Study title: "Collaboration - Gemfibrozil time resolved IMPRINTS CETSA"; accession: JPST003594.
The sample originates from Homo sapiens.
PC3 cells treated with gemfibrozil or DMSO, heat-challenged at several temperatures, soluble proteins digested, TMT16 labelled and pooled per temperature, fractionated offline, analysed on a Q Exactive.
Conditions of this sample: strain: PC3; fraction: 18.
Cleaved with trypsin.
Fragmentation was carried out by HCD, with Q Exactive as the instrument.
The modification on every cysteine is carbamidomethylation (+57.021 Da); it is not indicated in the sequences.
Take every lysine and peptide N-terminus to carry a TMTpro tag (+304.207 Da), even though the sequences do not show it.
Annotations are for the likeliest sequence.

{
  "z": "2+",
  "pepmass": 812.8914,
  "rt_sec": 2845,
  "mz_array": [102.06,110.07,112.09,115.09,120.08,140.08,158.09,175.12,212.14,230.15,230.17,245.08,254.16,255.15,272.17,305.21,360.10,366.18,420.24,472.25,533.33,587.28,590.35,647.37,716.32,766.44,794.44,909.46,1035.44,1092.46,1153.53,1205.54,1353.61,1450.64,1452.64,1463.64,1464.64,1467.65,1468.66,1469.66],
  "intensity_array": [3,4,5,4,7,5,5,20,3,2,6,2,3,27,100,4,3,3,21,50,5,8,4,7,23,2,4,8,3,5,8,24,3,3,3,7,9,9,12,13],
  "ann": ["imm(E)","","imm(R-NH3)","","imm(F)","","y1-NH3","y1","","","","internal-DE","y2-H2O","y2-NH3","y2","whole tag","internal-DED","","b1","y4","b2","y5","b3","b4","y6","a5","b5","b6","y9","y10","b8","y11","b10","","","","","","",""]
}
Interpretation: DLGGFDEDAEPR
Certainty: 99%
Lower-ranked matches: n/a
Chemical formula: C63[13C]7H106N16[15N]2O26
Monoisotopic mass: 1623.7701 Da
Share of listed intensity explained: 81%
Bonds covered: 10 of 11
From protein: 45 kDa calcium-binding protein (SDF4, Q9BRK5)
Residues whose order the peaks leave open: A9-E10